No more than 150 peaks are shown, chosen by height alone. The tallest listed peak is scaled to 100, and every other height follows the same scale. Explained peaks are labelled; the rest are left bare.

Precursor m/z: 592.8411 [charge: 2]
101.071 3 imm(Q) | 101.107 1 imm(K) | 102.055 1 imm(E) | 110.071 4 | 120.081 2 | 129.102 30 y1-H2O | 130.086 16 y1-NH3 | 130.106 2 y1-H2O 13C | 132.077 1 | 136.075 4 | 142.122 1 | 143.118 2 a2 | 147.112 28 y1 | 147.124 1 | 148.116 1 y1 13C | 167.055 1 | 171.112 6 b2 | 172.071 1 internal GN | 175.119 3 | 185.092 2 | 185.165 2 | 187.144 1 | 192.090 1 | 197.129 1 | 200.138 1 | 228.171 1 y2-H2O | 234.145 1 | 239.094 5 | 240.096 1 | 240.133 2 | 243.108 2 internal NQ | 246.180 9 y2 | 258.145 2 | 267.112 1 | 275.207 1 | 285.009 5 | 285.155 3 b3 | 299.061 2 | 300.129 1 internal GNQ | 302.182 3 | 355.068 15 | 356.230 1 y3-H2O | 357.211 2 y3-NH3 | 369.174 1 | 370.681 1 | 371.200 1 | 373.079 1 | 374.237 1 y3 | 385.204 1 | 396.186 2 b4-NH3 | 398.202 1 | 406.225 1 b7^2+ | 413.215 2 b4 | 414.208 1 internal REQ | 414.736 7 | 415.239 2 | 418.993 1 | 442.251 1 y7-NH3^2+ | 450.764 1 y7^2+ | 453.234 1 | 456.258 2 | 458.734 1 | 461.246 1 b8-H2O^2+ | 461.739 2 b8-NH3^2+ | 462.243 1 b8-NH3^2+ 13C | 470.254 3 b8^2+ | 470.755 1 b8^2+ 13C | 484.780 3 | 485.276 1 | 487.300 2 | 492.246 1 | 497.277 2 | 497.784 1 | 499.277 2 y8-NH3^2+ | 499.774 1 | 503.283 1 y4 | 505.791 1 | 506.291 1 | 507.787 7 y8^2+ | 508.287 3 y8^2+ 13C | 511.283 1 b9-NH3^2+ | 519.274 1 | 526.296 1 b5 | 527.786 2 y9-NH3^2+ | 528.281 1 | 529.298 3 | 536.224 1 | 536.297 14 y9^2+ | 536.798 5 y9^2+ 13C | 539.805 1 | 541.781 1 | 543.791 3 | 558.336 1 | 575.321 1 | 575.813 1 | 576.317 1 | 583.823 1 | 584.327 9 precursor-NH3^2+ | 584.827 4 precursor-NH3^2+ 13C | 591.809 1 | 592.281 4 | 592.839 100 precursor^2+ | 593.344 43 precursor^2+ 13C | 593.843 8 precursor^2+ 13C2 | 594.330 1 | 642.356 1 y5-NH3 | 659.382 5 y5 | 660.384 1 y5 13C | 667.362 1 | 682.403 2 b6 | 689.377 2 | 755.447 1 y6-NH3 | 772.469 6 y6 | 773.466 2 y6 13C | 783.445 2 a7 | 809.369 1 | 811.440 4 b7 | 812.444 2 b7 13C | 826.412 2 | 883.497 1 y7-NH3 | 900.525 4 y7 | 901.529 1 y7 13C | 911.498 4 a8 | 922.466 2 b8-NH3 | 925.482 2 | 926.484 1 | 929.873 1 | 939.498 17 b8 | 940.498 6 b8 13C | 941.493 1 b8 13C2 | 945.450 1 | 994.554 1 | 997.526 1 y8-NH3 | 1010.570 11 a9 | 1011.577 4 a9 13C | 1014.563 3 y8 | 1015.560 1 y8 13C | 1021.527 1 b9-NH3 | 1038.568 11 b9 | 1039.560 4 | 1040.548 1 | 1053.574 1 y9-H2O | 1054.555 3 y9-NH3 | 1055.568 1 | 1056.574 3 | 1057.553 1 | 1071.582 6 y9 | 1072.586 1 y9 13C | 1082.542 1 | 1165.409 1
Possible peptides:
1. LGNQLREQVK (99%)
PTMs: none
Chemical formula: C50H89N17O16
Theoretical neutral mass: 1183.6673 Da
Precursor mass error: +0.3 ppm
Bond coverage: 9 of 9
Protein: Polyamine-modulated factor 1-binding protein 1 (PMFBP1, Q8TBY8)
Species: Homo sapiens
Observed mass: 1183.668 Da

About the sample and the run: Source organism: Homo sapiens. Recorded for this sample: material: ejaculated spermatozoa. Enzyme used for proteolysis: trypsin. Dissociation method: HCD.